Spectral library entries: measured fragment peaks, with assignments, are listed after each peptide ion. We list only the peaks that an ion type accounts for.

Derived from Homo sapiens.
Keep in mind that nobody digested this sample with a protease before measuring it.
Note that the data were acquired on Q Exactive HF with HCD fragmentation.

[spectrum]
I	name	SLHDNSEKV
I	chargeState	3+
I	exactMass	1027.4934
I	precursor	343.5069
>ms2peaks
72.082 ... 356 immonium V
84.045 ... 160 immonium E-H2O
84.082 ... 1000 immonium K-NH3
86.097 ... 811 immonium L/I
87.056 ... 96 immonium N
88.040 ... 79 immonium D
102.056 ... 222 immonium E
110.072 ... 311 immonium H
118.087 ... 116 y(1)+
173.129 ... 258 a(2)+
201.124 ... 42 b(2)+
229.156 ... 36 y(2)-NH3+
246.182 ... 141 y(2)+
338.183 ... 48 b(3)+
357.215 ... 75 y(3)-H2O+
375.225 ... 35 y(3)+
406.184 ... 44 y(7)-NH3++
414.698 ... 43 y(7)++
435.199 ... 37 b(4)-H2O+
453.210 ... 53 b(4)+
462.258 ... 34 y(4)+
Confidence: 99%

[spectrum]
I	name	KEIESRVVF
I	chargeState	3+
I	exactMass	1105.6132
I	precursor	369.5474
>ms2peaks
84.045 ... 42 immonium E-H2O
84.082 ... 315 immonium K-NH3
86.097 ... 195 immonium L/I
101.108 ... 24 a(1)+
102.056 ... 148 immonium E
120.081 ... 1000 immonium F
166.087 ... 505 y(1)+
240.135 ... 101 b(2)-H2O+
241.119 ... 28 b(2)-NH3+
258.146 ... 28 b(2)+
353.219 ... 18 b(3)-H2O+
363.201 ... 25 b(6)-H2O++
363.694 ... 95 b(6)-NH3++
371.229 ... 47 b(3)+
372.207 ... 276 b(6)++
412.736 ... 18 b(7)-H2O++
413.229 ... 36 b(7)-NH3++
421.742 ... 111 b(7)++
442.276 ... 16 int SRVV
471.275 ... 54 b(8)++
486.267 ... 25 int IESR
607.359 ... 25 y(5)+
743.407 ... 17 b(6)+
842.473 ... 18 b(7)+
Confidence: 99%

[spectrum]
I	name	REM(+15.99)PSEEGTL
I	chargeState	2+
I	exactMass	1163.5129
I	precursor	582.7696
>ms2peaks
84.045 ... 193 immonium E-H2O
86.097 ... 1000 immonium L/I
102.056 ... 192 immonium E
112.088 ... 124 immonium R-NH3
132.102 ... 441 y(1)+
215.140 ... 111 y(2)-H2O+
233.151 ... 206 y(2)+
272.162 ... 254 y(3)-H2O+
286.152 ... 515 b(2)+
433.189 ... 271 b(3)+
617.274 ... 95 b(5)+
746.318 ... 224 b(6)+
875.359 ... 167 b(7)+
932.384 ... 188 b(8)+
Confidence: 99%